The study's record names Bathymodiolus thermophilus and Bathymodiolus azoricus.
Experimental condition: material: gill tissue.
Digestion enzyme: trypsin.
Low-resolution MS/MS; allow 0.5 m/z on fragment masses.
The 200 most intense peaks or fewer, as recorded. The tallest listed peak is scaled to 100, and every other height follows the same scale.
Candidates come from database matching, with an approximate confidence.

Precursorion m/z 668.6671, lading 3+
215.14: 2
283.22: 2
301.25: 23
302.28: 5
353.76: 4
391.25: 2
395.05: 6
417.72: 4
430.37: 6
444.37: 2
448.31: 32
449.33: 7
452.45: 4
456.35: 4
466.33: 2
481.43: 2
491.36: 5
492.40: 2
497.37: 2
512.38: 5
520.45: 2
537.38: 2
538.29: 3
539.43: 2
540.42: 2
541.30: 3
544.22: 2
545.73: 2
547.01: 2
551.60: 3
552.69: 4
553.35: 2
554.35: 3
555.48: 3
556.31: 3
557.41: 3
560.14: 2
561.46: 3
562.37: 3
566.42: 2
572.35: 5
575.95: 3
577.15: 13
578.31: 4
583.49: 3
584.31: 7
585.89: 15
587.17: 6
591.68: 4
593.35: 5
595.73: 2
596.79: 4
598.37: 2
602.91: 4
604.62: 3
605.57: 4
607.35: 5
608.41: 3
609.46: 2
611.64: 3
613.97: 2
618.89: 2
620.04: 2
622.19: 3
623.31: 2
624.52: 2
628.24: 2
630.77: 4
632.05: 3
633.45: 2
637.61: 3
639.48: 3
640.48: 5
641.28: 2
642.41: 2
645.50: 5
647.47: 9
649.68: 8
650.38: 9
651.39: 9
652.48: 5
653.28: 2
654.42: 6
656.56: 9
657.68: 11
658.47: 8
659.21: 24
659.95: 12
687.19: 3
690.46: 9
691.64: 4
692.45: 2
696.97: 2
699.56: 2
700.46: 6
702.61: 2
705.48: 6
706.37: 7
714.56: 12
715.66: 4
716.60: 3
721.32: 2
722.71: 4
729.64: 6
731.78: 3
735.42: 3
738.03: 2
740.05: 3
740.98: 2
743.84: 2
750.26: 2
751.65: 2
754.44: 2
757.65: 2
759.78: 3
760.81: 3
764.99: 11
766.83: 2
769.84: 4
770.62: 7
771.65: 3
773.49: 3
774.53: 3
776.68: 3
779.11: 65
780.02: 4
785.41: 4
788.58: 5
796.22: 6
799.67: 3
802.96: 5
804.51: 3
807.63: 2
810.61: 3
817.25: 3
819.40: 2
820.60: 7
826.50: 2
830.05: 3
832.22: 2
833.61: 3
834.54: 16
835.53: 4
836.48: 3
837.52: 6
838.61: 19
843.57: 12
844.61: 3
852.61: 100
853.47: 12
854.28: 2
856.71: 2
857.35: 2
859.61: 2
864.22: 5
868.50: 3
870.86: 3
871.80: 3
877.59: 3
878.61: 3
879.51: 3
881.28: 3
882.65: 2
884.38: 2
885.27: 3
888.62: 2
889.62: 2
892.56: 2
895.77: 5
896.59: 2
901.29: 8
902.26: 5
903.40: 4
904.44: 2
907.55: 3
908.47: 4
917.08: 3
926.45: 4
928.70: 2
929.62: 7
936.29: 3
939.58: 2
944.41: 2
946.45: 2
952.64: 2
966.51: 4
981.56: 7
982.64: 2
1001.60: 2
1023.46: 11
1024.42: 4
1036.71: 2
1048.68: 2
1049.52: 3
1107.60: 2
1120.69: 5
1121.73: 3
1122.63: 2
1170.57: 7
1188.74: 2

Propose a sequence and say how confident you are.
IHGLADVQFGEM[+15.9949]LEFPGK, probability 99%

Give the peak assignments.
301.25 (y3); 448.31 (y4); 690.46 (y6); 837.52 (y7); 966.51 (y8); 1023.46 (y9); 1170.57 (y10); 585.89 (y10^2); 607.35 (b6); 834.54 (b8); 981.56 (b9); 657.68 (b12^2); 714.56 (b13^2); 779.11 (b14^2); 852.61 (b15^2); 901.29 (b16^2); 843.57 (b15-18^2); 449.33 (y4 M+1); 691.64 (y6 M+1); 835.53 (b8 M+1); 982.64 (b9 M+1); 1024.42 (y9 M+1)

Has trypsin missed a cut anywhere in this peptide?
Missed cleavages: none.

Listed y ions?
y3, y4, y6, y7, y8, y9 and y10.